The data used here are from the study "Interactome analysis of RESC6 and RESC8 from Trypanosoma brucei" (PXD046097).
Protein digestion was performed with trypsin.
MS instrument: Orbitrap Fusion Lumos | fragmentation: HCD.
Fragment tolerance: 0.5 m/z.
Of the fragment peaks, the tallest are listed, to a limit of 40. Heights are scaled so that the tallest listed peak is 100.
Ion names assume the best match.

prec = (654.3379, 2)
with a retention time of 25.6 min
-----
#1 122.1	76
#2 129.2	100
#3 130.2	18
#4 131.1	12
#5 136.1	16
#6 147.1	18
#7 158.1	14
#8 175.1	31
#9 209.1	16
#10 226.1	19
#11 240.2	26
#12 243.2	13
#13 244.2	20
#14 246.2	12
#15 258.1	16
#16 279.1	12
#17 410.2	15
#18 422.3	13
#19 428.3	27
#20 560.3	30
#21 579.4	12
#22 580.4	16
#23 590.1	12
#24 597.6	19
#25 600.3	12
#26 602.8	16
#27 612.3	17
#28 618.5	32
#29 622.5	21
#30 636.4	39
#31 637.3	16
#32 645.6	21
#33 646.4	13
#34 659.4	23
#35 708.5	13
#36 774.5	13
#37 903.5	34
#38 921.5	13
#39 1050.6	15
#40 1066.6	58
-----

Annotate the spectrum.
- 129.2: y(1)-H2O
- 147.1: y(1)
- 240.2: b(2)-H2O
- 258.1: b(2)
- 422.3: y(3)
- 580.4: y(5)
- 590.1: y(10)++
- 600.3: b(5)
- 645.6: precursor-H2O++
- 708.5: y(6)
- 921.5: y(8)
- 1050.6: y(9)

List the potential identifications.
EKENVQSAFQK (firm, 99%)

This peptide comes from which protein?
Small GTP-binding protein Rab1 (Tb08.4A8.220, D6XLJ6), residues 161 to 171.

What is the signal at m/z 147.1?
m/z 147.1 is identified as y(1), representing the last residue (K), charge 1+.

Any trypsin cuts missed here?
Uncut after K2; total 1.